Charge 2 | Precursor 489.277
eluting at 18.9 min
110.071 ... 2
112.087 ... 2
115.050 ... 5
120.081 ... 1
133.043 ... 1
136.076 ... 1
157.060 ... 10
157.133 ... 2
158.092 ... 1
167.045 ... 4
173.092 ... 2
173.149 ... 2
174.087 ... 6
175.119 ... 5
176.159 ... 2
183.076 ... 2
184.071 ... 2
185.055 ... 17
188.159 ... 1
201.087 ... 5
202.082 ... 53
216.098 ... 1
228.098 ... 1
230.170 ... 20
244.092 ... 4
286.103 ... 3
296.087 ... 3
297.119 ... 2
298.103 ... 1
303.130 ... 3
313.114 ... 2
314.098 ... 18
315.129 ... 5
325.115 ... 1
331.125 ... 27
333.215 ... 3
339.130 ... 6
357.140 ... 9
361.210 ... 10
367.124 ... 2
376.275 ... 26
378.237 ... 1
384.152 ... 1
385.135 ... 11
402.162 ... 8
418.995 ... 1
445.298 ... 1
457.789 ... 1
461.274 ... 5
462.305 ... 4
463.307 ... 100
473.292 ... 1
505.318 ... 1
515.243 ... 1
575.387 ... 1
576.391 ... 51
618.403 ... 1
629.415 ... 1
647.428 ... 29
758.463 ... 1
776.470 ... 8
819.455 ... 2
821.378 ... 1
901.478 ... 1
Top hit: SNEAISK[TMT6plex] (confident)
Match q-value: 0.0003 | Organism: Mus musculus | Precursor neutral mass: 976.539 Da
Ion assignments:
- int(EA-CO), 173.092
- a2, 174.087
- int(EA-H2O), 183.076
- b2-H2O, 184.071
- b2-NH3, 185.055
- int(EA), 201.087
- b2, 202.082
- int(NE-CO), 216.098
- cleaved tag, 230.170
- int(NE), 244.092
- int(NEA-H2O), 297.119
- a3, 303.130
- b3-H2O, 313.114
- b3-NH3, 314.098
- int(NEA), 315.129
- b3, 331.125
- y1, 376.275
- b4-H2O, 384.152
- b4-NH3, 385.135
- b4, 402.162
- y2-H2O, 445.298
- y2, 463.307
- b5, 515.243
- y3, 576.391
- y4-H2O, 629.415
- y4, 647.428
- y5-H2O, 758.463
- y5, 776.470

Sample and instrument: Sample organism: Mus musculus. Experimental condition: strain: C57BL/6N; sex: male and female mixed in TMT set. Protease for the digest: trypsin. Instrument: Orbitrap Exploris 240; fragmentation: HCD.